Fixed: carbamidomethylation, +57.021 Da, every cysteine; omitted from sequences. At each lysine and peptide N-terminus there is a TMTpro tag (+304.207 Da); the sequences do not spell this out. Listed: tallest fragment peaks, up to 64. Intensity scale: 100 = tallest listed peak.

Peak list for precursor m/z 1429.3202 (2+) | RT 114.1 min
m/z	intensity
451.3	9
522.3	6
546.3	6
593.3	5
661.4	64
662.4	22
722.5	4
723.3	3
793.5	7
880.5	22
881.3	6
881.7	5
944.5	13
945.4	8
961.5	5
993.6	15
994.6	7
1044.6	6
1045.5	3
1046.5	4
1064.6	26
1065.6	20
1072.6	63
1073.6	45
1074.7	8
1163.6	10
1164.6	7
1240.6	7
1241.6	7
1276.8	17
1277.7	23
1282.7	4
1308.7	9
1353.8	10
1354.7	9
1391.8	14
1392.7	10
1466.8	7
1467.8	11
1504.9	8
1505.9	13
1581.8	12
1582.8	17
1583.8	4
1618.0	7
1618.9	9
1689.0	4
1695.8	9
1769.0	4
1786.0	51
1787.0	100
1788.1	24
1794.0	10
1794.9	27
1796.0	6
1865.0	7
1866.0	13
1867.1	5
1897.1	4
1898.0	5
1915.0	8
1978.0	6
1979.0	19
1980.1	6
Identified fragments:
  661.4 b3
  1072.6 b6
  1786.0 y15
  1073.6 b6 iso1
  1064.6 y8
  662.4 b3 iso1
  880.5 y6
  1065.6 y8 iso1
  1276.8 y10
  993.6 y7
  1391.8 y11
  944.5 b5
  1581.8 b11
  1794.0 b13
  1353.8 b9
  1163.6 y9
  1392.7 y11 iso1
  451.3 y1
  1354.7 b9 iso1
  1504.9 y12
  945.4 b5 iso1
  1240.6 b8
  1618.0 y13
  1466.8 b10
  793.5 y5
  1865.0 b14
  994.6 y7 iso1
  1241.6 b8 iso1
  1164.6 y9 iso1
  546.3 b2
  1044.6 a6
  881.3 y6 iso1
  1978.0 b15
  522.3 y2
  593.3 y3
  1898.0 y16-17 iso1
  1046.5 y8-18
  1769.0 y15-17
  1689.0 y14
  722.5 y4
  1897.1 y16-17
Match: LQDPWQPALLDLVALSAEAAK [confident, 99%]
Mods: only the fixed ones
Monoisotopic mass: 2856.6246 Da
Mass error: +0.4 ppm
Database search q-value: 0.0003
Species: Streptomyces formicae
Neutral mass: 2856.626 Da
Residues whose order the peaks leave open: L1-Q2, P4-W5

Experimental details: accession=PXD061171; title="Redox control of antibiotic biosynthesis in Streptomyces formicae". The sample was sourced from Streptomyces formicae. The sample: material: whole-cell biomass; medium: SFM agar; time: 5 days growth. Enzyme used for proteolysis: trypsin. Recorded with CID fragmentation (instrument: Orbitrap Eclipse). The fragment scans are low resolution (about ±0.5 m/z).